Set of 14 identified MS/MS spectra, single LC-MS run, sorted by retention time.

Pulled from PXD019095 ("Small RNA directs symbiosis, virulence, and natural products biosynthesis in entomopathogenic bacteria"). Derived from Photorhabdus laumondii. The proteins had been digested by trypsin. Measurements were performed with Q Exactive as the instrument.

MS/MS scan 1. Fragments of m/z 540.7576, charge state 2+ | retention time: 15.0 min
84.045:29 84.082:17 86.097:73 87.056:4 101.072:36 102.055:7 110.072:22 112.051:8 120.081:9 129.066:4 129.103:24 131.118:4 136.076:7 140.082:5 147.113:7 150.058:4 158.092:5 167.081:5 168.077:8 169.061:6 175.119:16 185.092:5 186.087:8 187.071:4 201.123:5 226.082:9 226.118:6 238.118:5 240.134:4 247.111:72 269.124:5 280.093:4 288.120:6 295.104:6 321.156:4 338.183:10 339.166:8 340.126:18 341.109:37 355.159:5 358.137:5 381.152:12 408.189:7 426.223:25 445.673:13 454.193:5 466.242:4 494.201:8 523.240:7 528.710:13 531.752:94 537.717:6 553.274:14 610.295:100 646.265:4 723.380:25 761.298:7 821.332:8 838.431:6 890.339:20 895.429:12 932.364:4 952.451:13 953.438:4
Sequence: QGGDIGSQYR, very high, 99%
Mods: none | Monoisotopic mass: 1079.4996 Da | Precursor error: +1.0 ppm | Cleavages seen: 8 of 9 | Protein: Peptide methionine sulfoxide reductase MsrA (msrA, Q7MYW1) | Protein positions: 128-137
Peak identities:
175.119,y1 +R
338.183,y2 +Y
466.242,y3 +Q
553.274,y4 +S
610.295,y5 +G
723.380,y6 +I
895.429,y8 +GD
952.451,y9 +G
186.087,b2 +QG
358.137,b4 +GD
321.156,y2-NH3
168.077,b2-H2O
169.061,b2-NH3
226.082,b3-NH3
340.126,b4-H2O
341.109,b4-NH3
454.193,b5-NH3
101.072,a1
158.092,a2
531.752,p-H2O++
84.045,imm. Q-NH3
86.097,imm. L/I
136.076,imm. Y

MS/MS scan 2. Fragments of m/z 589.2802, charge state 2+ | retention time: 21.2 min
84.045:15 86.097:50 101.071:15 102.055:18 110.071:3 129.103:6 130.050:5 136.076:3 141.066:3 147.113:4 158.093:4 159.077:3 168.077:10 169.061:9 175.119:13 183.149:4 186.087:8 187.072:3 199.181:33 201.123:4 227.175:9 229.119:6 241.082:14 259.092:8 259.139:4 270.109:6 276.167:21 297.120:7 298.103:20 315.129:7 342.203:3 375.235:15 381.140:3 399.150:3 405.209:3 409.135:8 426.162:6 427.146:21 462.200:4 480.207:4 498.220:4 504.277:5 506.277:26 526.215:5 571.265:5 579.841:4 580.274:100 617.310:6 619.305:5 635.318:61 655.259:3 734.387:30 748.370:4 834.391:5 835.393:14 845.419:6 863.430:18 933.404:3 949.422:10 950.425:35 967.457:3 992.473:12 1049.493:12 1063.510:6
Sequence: QGEEVEMVTR, very high, 99%
Mods: none | Monoisotopic mass: 1176.5445 Da | Precursor error: +1.2 ppm | Cleavages seen: 9 of 9 | Protein: Chorismate synthase (aroC, Q7N299) | Protein positions: 308-317
Peak identities:
175.119,y1 +R
276.167,y2 +T
375.235,y3 +V
506.277,y4 +M
635.318,y5 +E
734.387,y6 +V
863.430,y7 +E
992.473,y8 +E
1049.493,y9 +G
186.087,b2 +QG
315.129,b3 +E
259.139,y2-NH3
617.310,y5-H2O
845.419,y7-H2O
168.077,b2-H2O
169.061,b2-NH3
297.120,b3-H2O
298.103,b3-NH3
426.162,b4-H2O
427.146,b4-NH3
526.215,b5-NH3
655.259,b6-NH3
101.071,a1
158.093,a2
580.274,p-H2O++
159.077,int. GE-CO
187.072,int. GE
201.123,int. VT
229.119,int. EV
241.082,int. EE-H2O
259.092,int. EE
84.045,imm. E-H2O
102.055,imm. E

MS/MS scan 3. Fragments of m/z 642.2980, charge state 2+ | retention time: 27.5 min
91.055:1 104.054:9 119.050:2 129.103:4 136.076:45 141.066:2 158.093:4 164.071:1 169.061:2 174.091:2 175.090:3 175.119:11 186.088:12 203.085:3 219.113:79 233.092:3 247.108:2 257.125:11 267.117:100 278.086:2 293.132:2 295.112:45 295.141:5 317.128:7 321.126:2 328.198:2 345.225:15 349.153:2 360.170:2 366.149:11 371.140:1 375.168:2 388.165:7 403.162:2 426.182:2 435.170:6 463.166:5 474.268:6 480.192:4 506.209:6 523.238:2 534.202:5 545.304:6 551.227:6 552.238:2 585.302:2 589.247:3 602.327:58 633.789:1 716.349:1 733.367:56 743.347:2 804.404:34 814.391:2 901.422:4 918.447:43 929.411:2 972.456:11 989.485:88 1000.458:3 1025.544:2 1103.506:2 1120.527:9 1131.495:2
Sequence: YMANAMGAEGIR, very high, 99%
Mods: none | Monoisotopic mass: 1282.5798 Da | Precursor error: +1.3 ppm | Cleavages seen: 10 of 11 | Protein: Enoyl-[acyl-carrier-protein] reductase [NADH] (fabI, A0A6L9JFZ7) | Protein positions: 172-183
Peak identities:
175.119,y1 +R
345.225,y3 +GI
474.268,y4 +E
545.304,y5 +A
602.327,y6 +G
733.367,y7 +M
804.404,y8 +A
918.447,y9 +N
989.485,y10 +A
1120.527,y11 +M
295.112,b2 +YM
366.149,b3 +A
480.192,b4 +N
551.227,b5 +A
158.093,y1-NH3
328.198,y3-NH3
585.302,y6-NH3
901.422,y9-NH3
972.456,y10-NH3
1103.506,y11-NH3
463.166,b4-NH3
534.202,b5-NH3
267.117,a2
523.238,a5
633.789,p-NH3++
175.090,int. MA-CO
186.088,int. AN
203.085,int. MA
257.125,int. ANA
317.128,int. MAN
388.165,int. MANA
104.054,imm. M
136.076,imm. Y
552.238,b5 M+1

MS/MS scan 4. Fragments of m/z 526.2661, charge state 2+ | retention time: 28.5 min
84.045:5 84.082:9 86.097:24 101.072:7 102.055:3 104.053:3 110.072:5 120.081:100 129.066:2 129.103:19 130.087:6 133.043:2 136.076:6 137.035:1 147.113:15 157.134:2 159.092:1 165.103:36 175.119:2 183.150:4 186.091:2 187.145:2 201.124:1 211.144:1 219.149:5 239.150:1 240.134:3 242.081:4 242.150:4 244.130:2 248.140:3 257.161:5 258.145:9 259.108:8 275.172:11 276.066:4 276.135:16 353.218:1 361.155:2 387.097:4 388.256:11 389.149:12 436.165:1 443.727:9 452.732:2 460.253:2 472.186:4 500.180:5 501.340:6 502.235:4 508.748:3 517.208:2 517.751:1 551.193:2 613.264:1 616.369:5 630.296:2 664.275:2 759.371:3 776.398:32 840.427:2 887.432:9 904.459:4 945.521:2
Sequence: FQC[+57.0215]DILQK, very high, 99%
Mods: carbamidomethylation on C3 | Monoisotopic mass: 1050.5168 Da | Precursor error: +0.8 ppm | Cleavages seen: 7 of 7 | Protein: Type VI secretion system tip protein VgrG (vgrG, A0A6L9JYA8) | Protein positions: 667-674
Peak identities:
147.113,y1 +K
275.172,y2 +Q
388.256,y3 +L
501.340,y4 +I
616.369,y5 +D
776.398,y6 +C[+57.0215]
904.459,y7 +Q
452.732,y7++
276.135,b2 +FQ
436.165,b3 +C[+57.0215]
551.193,b4 +D
664.275,b5 +I
129.103,y1-H2O
130.087,y1-NH3
257.161,y2-H2O
258.145,y2-NH3
443.727,y7-H2O++
259.108,b2-NH3
248.140,a2
517.751,p-NH3++
242.150,int. LQ
276.066,int. C[+57.0215]D
389.149,int. C[+57.0215]DI
502.235,int. C[+57.0215]DIL
517.208,int. QC[+57.0215]DI
84.045,imm. Q-NH3
84.082,imm. K-NH3
86.097,imm. L/I
101.072,imm. Q
120.081,imm. F
133.043,imm. C(cam)

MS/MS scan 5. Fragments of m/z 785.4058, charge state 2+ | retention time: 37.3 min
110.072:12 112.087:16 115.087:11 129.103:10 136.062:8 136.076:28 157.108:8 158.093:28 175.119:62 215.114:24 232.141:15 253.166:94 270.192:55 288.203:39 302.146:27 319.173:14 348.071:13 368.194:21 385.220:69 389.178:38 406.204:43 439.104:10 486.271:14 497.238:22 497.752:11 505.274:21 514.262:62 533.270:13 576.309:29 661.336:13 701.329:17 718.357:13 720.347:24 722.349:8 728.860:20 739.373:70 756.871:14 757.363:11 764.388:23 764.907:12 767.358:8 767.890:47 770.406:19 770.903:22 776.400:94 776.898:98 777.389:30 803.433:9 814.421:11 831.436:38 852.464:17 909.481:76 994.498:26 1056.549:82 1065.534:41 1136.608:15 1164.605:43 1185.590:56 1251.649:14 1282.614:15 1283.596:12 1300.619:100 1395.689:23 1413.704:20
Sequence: LRDEFGIYAVSSGR, very high, 99%
Mods: none | Monoisotopic mass: 1568.7947 Da | Precursor error: +1.5 ppm | Cleavages seen: 13 of 13 | Protein: Aminotransferase (GPY51_00350, A0A6L9JIC2) | Protein positions: 361-374
Peak identities:
175.119,y1 +R
232.141,y2 +G
319.173,y3 +S
406.204,y4 +S
505.274,y5 +V
576.309,y6 +A
739.373,y7 +Y
852.464,y8 +I
909.481,y9 +G
1056.549,y10 +F
1185.590,y11 +E
1300.619,y12 +D
728.860,y13++ +R
270.192,b2 +LR
385.220,b3 +D
514.262,b4 +E
661.336,b5 +F
718.357,b6 +G
831.436,b7 +I
994.498,b8 +Y
497.752,b8++
1065.534,b9 +A
533.270,b9++
1164.605,b10 +V
1251.649,b11 +S
1395.689,b13 +SG
157.108,y1-H2O
158.093,y1-NH3
215.114,y2-NH3
302.146,y3-NH3
389.178,y4-NH3
722.349,y7-NH3
1282.614,y12-H2O
1283.596,y12-NH3
720.347,y13-NH3++
253.166,b2-NH3
368.194,b3-NH3
497.238,b4-NH3
701.329,b6-NH3
486.271,a4
803.433,a7
1136.608,a10
776.400,p-H2O++
776.898,p-NH3++
112.087,imm. R-NH3
136.076,imm. Y
777.389,p-NH3++ M+1

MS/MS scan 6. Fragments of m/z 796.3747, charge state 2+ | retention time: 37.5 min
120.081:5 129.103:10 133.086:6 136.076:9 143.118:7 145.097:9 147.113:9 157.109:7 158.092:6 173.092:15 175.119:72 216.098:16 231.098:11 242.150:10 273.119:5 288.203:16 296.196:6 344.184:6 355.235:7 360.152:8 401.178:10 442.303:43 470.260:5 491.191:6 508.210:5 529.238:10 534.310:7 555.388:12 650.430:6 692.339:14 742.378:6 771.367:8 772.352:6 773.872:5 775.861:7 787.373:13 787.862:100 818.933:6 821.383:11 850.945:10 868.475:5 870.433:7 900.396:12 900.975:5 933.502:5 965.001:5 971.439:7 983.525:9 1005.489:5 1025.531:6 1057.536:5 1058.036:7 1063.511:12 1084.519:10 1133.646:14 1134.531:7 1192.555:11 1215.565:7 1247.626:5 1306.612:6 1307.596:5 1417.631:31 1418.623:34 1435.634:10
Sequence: RENELEEALMSDR, very high, 99%
Mods: none | Monoisotopic mass: 1590.7308 Da | Precursor error: +2.6 ppm | Cleavages seen: 10 of 12 | Protein: Translation initiation factor IF-2 (infB, Q7MYY7) | Protein positions: 387-399
Peak identities:
175.119,y1 +R
508.210,y4 +MSD
692.339,y6 +AL
821.383,y7 +E
1063.511,y9 +LE
1192.555,y10 +E
1306.612,y11 +N
1435.634,y12 +E
529.238,b4
771.367,b6 +LE
900.396,b7 +E
971.439,b8 +A
1084.519,b9 +L
1215.565,b10 +M
1417.631,b12 +SD
157.109,y1-H2O
158.092,y1-NH3
273.119,y2-NH3
360.152,y3-NH3
491.191,y4-NH3
1418.623,y12-NH3
787.373,p-H2O++
787.862,p-NH3++
1307.596,y11 M+1

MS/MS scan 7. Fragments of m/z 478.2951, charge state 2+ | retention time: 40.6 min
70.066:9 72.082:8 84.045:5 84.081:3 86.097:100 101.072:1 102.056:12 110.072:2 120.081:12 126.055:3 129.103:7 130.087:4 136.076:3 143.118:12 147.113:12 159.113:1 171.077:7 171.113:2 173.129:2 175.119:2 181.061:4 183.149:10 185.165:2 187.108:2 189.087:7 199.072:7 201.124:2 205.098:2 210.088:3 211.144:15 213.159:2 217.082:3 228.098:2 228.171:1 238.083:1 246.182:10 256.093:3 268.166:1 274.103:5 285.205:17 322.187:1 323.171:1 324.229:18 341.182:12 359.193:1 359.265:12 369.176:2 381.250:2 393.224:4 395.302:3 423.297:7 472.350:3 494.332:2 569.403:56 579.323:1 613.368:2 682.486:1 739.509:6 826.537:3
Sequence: ESGLPIIVK, very high, 99%
Mods: none | Monoisotopic mass: 954.5750 Da | Precursor error: +0.7 ppm | Cleavages seen: 8 of 8 | Protein: Uncharacterized protein (GPY51_18325, A0A6L9JPH8) | Protein positions: 261-269
Peak identities:
147.113,y1 +K
246.182,y2 +V
359.265,y3 +I
472.350,y4 +I
569.403,y5 +P
285.205,y5++
682.486,y6 +L
739.509,y7 +G
826.537,y8 +S
217.082,b2 +ES
274.103,b3 +G
129.103,y1-H2O
130.087,y1-NH3
228.171,y2-H2O
199.072,b2-H2O
256.093,b3-H2O
369.176,b4-H2O
102.056,a1
189.087,a2
143.118,int. GL-CO
171.113,int. GL
183.149,int. LP-CO
185.165,int. IV-CO
211.144,int. LP
213.159,int. IV
268.166,int. GLP
324.229,int. LPI
381.250,int. GLPI
423.297,int. PIIV
70.066,imm. P
72.082,imm. V
84.045,imm. E-H2O
84.081,imm. K-NH3
86.097,imm. L/I

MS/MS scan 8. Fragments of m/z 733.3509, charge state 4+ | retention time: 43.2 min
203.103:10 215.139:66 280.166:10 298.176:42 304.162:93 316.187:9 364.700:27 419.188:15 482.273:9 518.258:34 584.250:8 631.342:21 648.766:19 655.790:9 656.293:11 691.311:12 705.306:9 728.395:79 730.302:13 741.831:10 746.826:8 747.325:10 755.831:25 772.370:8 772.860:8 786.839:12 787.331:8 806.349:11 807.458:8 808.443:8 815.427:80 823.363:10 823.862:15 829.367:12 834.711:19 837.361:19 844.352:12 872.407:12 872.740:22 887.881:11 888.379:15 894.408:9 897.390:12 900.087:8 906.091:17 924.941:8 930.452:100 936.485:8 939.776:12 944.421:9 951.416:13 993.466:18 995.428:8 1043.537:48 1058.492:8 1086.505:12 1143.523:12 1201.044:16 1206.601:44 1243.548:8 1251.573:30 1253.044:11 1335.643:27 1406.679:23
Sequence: ITTLTDNGEHFSAHAEYLDSPIVDER, very high, 99%
Mods: none | Monoisotopic mass: 2929.3730 Da | Precursor error: +0.5 ppm | Cleavages seen: 21 of 25 | Protein: Lon protease (lon, A0A6L9JIZ3) | Protein positions: 100-125
Peak identities:
304.162,y2 +ER
419.188,y3 +D
518.258,y4 +V
631.342,y5 +I
728.395,y6 +P
364.700,y6++
815.427,y7 +S
930.452,y8 +D
1043.537,y9 +L
1206.601,y10 +Y
1335.643,y11 +E
1406.679,y12 +A
772.370,y13++ +H
924.941,y16++ +FSA
993.466,y17++ +H
1086.505,y19++ +GE
1143.523,y20++ +N
1201.044,y21++ +D
1251.573,y22++ +T
834.711,y22+++
872.407,y23+++ +L
906.091,y24+++ +T
939.776,y25+++ +T
215.139,b2 +IT
316.187,b3 +T
944.421,b17++
1058.492,b19++ +LD
298.176,b3-H2O
203.103,int. TT
772.860,y13++ M+1
872.740,y23+++ M+1

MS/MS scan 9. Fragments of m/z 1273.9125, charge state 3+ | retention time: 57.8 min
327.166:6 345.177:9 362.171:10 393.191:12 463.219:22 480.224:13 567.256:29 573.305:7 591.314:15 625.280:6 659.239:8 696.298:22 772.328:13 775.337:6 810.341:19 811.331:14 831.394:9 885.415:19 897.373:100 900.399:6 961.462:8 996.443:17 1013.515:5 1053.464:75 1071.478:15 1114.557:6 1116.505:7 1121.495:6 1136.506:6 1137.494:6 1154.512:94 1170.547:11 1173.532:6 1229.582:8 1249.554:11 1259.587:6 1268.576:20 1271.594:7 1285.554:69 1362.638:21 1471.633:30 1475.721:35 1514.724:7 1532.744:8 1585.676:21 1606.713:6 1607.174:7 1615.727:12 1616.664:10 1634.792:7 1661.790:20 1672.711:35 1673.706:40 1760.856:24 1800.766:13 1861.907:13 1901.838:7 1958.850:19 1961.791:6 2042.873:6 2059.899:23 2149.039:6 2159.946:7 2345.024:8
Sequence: FVDTKPGSEC[+57.0215]QLLGEVTGTQSNWMTGVSNESSSMR, very high, 99%
Mods: carbamidomethylation on C10 | Monoisotopic mass: 3818.7186 Da | Precursor error: -0.8 ppm | Cleavages seen: 26 of 34 | Protein: DUF4156 domain-containing protein (GPY51_18430, A0A6L9JPJ8) | Protein positions: 33-67
Peak identities:
393.191,y3 +SMR
480.224,y4 +S
567.256,y5 +S
696.298,y6 +E
810.341,y7 +N
897.373,y8 +S
996.443,y9 +V
1053.464,y10 +G
1154.512,y11 +T
1285.554,y12 +M
1471.633,y13 +W
1585.676,y14 +N
1672.711,y15 +S
1800.766,y16 +Q
1958.850,y18 +GT
2059.899,y19 +T
2345.024,y22 +GEV
362.171,b3 +FVD
463.219,b4 +T
591.314,b5 +K
961.462,b9
1121.495,b10 +C[+57.0215]
1249.554,b11 +Q
625.280,b11++
1362.638,b12 +L
1475.721,b13 +L
1532.744,b14 +G
1661.790,b15 +E
831.394,b15++
1760.856,b16 +V
1861.907,b17 +T
1136.506,y11-H2O
1137.494,y11-NH3
2042.873,y19-NH3
1606.713,y30-NH3++
573.305,b5-H2O
1514.724,b14-H2O
1259.587,b23-NH3++
327.166,int. DTK-H2O
345.177,int. DTK
659.239,int. PGSEC[+57.0215]Q
811.331,y7 M+1
1673.706,y15 M+1

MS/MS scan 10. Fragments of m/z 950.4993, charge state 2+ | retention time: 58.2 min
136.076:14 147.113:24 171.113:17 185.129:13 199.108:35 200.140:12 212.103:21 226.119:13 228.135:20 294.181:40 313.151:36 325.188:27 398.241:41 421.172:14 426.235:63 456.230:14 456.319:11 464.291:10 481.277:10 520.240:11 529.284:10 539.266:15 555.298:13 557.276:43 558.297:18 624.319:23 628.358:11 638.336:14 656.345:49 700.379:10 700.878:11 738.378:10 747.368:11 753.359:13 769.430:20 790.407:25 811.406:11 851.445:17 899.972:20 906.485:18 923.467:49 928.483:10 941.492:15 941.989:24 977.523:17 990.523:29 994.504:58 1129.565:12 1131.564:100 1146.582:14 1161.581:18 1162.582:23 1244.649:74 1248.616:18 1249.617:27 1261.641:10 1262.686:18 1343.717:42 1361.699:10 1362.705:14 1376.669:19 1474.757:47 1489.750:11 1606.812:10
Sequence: TPNIMVIHAGLEC[+57.0215]GLFK, very high, 99%
Mods: carbamidomethylation on C13 | Monoisotopic mass: 1898.9747 Da | Precursor error: +4.9 ppm | Cleavages seen: 15 of 16 | Protein: Cytosol non-specific dipeptidase (pepD, A0A6L9JLP9) | Protein positions: 422-438
Peak identities:
147.113,y1 +K
294.181,y2 +F
464.291,y4 +GL
624.319,y5 +C[+57.0215]
753.359,y6 +E
923.467,y8 +GL
994.504,y9 +A
1131.564,y10 +H
1244.649,y11 +I
1343.717,y12 +V
1474.757,y13 +M
851.445,y15++ +NI
899.972,y16++ +P
199.108,b2 +TP
313.151,b3 +N
426.235,b4 +I
557.276,b5 +M
656.345,b6 +V
769.430,b7 +I
906.485,b8 +H
977.523,b9 +A
747.368,b14++
1606.812,b15 +L
539.266,b5-H2O
638.336,b6-H2O
171.113,a2
398.241,a4
529.284,a5
628.358,a6
941.492,p-H2O++
941.989,p-NH3++
200.140,int. NI-CO
212.103,int. PN
228.135,int. NI
325.188,int. PNI
456.230,int. PNIM
555.298,int. PNIMV

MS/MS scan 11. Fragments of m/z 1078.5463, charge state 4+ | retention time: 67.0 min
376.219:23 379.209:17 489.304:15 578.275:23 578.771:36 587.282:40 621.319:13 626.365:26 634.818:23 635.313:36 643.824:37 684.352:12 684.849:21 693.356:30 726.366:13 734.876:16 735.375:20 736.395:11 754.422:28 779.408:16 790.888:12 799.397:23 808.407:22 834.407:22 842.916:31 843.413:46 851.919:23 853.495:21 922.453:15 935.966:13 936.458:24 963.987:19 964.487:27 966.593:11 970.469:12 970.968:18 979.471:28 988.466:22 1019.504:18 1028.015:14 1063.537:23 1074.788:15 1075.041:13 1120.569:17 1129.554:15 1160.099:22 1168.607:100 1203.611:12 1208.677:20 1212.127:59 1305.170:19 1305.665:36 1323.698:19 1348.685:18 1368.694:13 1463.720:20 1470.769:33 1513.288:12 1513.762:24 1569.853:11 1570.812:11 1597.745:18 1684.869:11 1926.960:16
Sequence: QLHAWNATHNIVTESWSPLAQGGENVFDNQLVQHLTQK, high, 90%
Mods: none | Monoisotopic mass: 4310.1257 Da | Precursor error: +7.0 ppm | Cleavages seen: 22 of 37 | Protein: 2,5-didehydrogluconate reductase DkgA (dkgA, A0A6L9JIA6) | Protein positions: 171-208
Peak identities:
376.219,y3 +TQK
489.304,y4 +L
626.365,y5 +H
754.422,y6 +Q
853.495,y7 +V
966.593,y8 +L
1208.677,y10 +NQ
1323.698,y11 +D
1470.769,y12 +F
1569.853,y13 +V
1926.960,y17
963.987,y17++
1028.015,y18++ +Q
1063.537,y19++ +A
1168.607,y21++ +PL
779.408,y21+++
1212.127,y22++ +S
1305.170,y23++ +W
1348.685,y24++ +S
1463.720,y26++ +TE
379.209,b3 +QLH
922.453,b8
587.282,b10++ +HN
643.824,b11++ +I
693.356,b12++ +V
808.407,b14++ +TE
851.919,b15++ +S
988.466,b17++ +WS
1019.504,y18-NH3++
1160.099,y21-NH3++
1203.611,y22-NH3++
578.275,b10-H2O++
578.771,b10-NH3++
634.818,b11-H2O++
635.313,b11-NH3++
1368.694,b12-NH3
684.352,b12-H2O++
684.849,b12-NH3++
734.876,b13-H2O++
735.375,b13-NH3++
799.397,b14-H2O++
842.916,b15-H2O++
843.413,b15-NH3++
935.966,b16-H2O++
936.458,b16-NH3++
979.471,b17-H2O++
1120.569,b20-NH3++
964.487,y17++ M+1
1305.665,y23++ M+1

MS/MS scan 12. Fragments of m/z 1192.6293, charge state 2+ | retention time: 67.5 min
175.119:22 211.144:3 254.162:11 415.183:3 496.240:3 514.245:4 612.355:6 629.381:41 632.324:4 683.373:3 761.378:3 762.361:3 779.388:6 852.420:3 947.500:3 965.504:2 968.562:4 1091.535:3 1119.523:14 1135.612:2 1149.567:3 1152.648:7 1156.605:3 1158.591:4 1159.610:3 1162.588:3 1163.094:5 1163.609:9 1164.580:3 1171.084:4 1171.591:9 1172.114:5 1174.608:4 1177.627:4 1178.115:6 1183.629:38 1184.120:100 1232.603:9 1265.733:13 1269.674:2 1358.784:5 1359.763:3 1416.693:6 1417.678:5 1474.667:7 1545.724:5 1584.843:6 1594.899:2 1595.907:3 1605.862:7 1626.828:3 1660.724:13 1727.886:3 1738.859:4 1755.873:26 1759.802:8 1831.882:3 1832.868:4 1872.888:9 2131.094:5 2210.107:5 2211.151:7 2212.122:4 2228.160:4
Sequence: RPSYQFPNELPSPLEPLMIR, very high, 99%
Mods: none | Monoisotopic mass: 2383.2358 Da | Precursor error: +3.4 ppm | Cleavages seen: 9 of 19 | Protein: Pyocin immunity protein (GPY51_13235, A0A6L9JPS9) | Protein positions: 72-91
Peak identities:
175.119,y1 +R
629.381,y5
968.562,y8 +PLE
1152.648,y10 +PS
1265.733,y11 +L
1605.862,y14 +PNE
2131.094,y18
2228.160,y19 +P
254.162,b2 +RP
779.388,b6
1119.523,b9 +PNE
1232.603,b10 +L
1416.693,b12 +PS
1626.828,b14 +PL
1755.873,b15 +E
612.355,y5-NH3
1135.612,y10-NH3
761.378,b6-H2O
762.361,b6-NH3
1738.859,b15-NH3
1091.535,a9
1727.886,a15
1183.629,p-H2O++
1184.120,p-NH3++
211.144,int. LP
1417.678,b12 M+1

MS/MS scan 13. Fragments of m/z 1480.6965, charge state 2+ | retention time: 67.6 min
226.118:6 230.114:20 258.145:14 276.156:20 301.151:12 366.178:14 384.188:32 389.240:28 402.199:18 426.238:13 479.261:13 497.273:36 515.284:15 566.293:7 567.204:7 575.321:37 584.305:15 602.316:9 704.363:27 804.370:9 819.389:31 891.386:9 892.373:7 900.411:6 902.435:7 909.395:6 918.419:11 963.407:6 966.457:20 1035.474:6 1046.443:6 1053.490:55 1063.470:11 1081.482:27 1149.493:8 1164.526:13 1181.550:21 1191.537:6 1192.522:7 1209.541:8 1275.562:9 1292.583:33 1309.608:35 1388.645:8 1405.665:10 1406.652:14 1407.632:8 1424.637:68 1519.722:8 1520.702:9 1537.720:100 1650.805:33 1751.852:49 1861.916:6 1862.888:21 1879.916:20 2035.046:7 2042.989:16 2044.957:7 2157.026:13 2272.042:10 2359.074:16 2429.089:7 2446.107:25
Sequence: SAAATLSSDNYQTILDQQSFDEWIEK, very high, 99%
Mods: none | Monoisotopic mass: 2959.3723 Da | Precursor error: +2.1 ppm | Cleavages seen: 22 of 25 | Protein: DNA polymerase I (polA, A0A6L9JLA7) | Protein positions: 319-344
Peak identities:
276.156,y2 +EK
389.240,y3 +I
575.321,y4 +W
704.363,y5 +E
819.389,y6 +D
966.457,y7 +F
1053.490,y8 +S
1181.550,y9 +Q
1309.608,y10 +Q
1424.637,y11 +D
1537.720,y12 +L
1650.805,y13 +I
1751.852,y14 +T
1879.916,y15 +Q
2042.989,y16 +Y
2157.026,y17 +N
2272.042,y18 +D
2359.074,y19 +S
2446.107,y20 +S
230.114,b3 +SAA
301.151,b4 +A
402.199,b5 +T
515.284,b6 +L
602.316,b7 +S
804.370,b9 +SD
918.419,b10 +N
1081.482,b11 +Y
1209.541,b12 +Q
258.145,y2-H2O
1035.474,y8-H2O
1164.526,y9-NH3
1520.702,y12-NH3
1861.916,y15-H2O
1862.888,y15-NH3
2429.089,y20-NH3
384.188,b5-H2O
497.273,b6-H2O
584.305,b7-H2O
900.411,b10-H2O
1063.470,b11-H2O
1191.537,b12-H2O
1192.522,b12-NH3
1292.583,b13-H2O
1405.665,b14-H2O
1406.652,b14-NH3
1519.722,b15-NH3
1407.632,b14-NH3 M+1

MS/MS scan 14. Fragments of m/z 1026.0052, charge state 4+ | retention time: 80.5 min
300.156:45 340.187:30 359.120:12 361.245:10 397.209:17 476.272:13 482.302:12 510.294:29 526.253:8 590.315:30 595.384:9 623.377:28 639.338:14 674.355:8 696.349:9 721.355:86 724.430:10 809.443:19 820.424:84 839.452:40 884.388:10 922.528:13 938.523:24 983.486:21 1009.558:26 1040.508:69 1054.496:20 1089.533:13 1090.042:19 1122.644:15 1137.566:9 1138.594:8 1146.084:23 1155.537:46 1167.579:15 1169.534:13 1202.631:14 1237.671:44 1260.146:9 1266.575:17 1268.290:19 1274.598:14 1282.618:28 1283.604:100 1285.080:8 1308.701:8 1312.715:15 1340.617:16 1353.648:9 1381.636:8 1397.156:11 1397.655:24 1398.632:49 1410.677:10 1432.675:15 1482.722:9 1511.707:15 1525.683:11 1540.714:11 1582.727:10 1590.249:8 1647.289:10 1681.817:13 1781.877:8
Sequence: DAIPELGLLTDVALDPFTTHGQDGIIDQDGYVMNDITK, very high, 99%
Mods: none | Monoisotopic mass: 4099.9936 Da | Precursor error: -0.5 ppm | Cleavages seen: 22 of 37 | Protein: Delta-aminolevulinic acid dehydratase (hemB, A0A6L9JMR6) | Protein positions: 116-153
Peak identities:
361.245,y3 +ITK
476.272,y4 +D
590.315,y5 +N
721.355,y6 +M
820.424,y7 +V
983.486,y8 +Y
1040.508,y9 +G
1155.537,y10 +D
1283.604,y11 +Q
1398.632,y12 +D
1511.707,y13 +I
1681.817,y15 +GI
1340.617,y24++
1397.156,y25++ +L
1432.675,y26++ +A
1590.249,y29++ +TDV
300.156,b3 +DAI
397.209,b4 +P
526.253,b5 +E
639.338,b6 +L
809.443,b8 +GL
922.528,b9 +L
1138.594,b11 +TD
1237.671,b12 +V
1308.701,b13 +A
1266.575,y11-NH3
1274.598,y23-NH3++
340.187,int. IPE
359.120,int. DQD
510.294,int. PELGL
623.377,int. PELGLL
1397.655,y25++ M+1